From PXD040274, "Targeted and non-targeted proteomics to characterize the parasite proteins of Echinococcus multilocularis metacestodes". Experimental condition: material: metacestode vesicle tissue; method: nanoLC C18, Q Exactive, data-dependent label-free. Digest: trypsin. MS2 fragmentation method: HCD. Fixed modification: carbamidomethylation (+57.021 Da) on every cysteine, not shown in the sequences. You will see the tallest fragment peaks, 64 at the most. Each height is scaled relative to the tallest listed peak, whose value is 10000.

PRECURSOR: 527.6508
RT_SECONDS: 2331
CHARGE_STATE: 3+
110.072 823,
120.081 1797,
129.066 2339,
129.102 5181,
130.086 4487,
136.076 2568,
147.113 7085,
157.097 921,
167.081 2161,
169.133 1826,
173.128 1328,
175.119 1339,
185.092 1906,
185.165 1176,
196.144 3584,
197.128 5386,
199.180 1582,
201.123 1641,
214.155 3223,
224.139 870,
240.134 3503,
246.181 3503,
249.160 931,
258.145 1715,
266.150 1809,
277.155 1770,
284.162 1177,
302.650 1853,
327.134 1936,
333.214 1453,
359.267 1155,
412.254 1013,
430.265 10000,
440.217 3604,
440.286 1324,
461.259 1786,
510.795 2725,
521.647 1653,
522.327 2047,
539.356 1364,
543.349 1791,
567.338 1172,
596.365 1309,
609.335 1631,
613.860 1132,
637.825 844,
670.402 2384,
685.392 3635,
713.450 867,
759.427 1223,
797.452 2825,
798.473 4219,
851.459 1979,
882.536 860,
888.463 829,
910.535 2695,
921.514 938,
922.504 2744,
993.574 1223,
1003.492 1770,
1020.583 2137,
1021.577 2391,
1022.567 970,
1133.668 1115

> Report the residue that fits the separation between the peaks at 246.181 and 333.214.
They sit 87.033 apart, and that matches serine (S) (residue mass 87.032).

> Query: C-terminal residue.
Residue: lysine (K).

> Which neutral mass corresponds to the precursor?
From (m/z − 1.00728) × 3 we get 1579.931 Da.

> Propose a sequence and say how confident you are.
1) QILDRLEAVIPSVK, 99%

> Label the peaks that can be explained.
129.10: y1-H2O, 130.09: y1-NH3, 147.11: y1, 157.10: int. PS-CO, 167.08: int. PS-H2O, 185.09: int. PS, 214.16: a2, 224.14: b2-H2O, 246.18: y2, 266.15: int. PSV-H2O, 284.16: int. PSV, 333.21: y3, 412.25: y4-H2O, 430.27: y4, 461.26: b8-H2O^2+, 510.80: b9-H2O^2+, 521.65: precursor-H2O^3+, 543.35: y5, 567.34: b10-H2O^2+, 609.34: b5-NH3, 613.86: y11^2+, 670.40: y12^2+, 713.45: y7, 851.46: b7-NH3, 921.51: b8-H2O, 922.50: b8-NH3, 1020.58: b9-H2O, 1021.58: b9-NH3, 1133.67: b10-H2O

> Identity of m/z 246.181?
m/z 246.181 corresponds to y2, i.e. the last 2 residues (VK), charge 1+.

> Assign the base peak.
The peak at m/z 430.265 is y4: the last 4 residues (PSVK), charge 1+.

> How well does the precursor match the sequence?
The computed m/z is 527.6505; the error is therefore +0.5 ppm.